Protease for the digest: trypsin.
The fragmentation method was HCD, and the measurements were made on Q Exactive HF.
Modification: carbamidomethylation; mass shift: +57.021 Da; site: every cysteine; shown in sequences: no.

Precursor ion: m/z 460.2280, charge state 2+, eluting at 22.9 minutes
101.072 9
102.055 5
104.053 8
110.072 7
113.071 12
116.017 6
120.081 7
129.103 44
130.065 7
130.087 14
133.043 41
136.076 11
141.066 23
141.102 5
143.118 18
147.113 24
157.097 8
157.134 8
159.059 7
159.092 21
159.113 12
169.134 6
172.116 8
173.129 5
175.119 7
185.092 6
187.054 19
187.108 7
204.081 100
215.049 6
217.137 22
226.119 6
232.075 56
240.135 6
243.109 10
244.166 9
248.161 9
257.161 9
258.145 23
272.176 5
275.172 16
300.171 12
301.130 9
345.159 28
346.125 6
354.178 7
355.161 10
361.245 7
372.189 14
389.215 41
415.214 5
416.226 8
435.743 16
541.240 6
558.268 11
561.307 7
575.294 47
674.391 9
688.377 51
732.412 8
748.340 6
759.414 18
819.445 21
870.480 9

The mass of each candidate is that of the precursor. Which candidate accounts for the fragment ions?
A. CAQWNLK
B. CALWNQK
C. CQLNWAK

B, sequence CALWNQK.

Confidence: 99%
Fragment matches: [(204.081, "a2"), (232.075, "b2"), (688.377, "y5"), (575.294, "y4"), (129.103, "y1-H2O"), (389.215, "y3"), (133.043, "a1"), (345.159, "b3"), (147.113, "y1"), (258.145, "y2-NH3"), (159.092, "imm W"), (759.414, "y6"), (275.172, "y2"), (372.189, "y3-NH3"), (130.087, "y1-NH3"), (300.171, "internal-LW"), (558.268, "y4-NH3"), (243.109, "internal-NQ"), (257.161, "y2-H2O"), (101.072, "imm Q"), (301.130, "internal-WN"), (272.176, "internal-LW-CO")]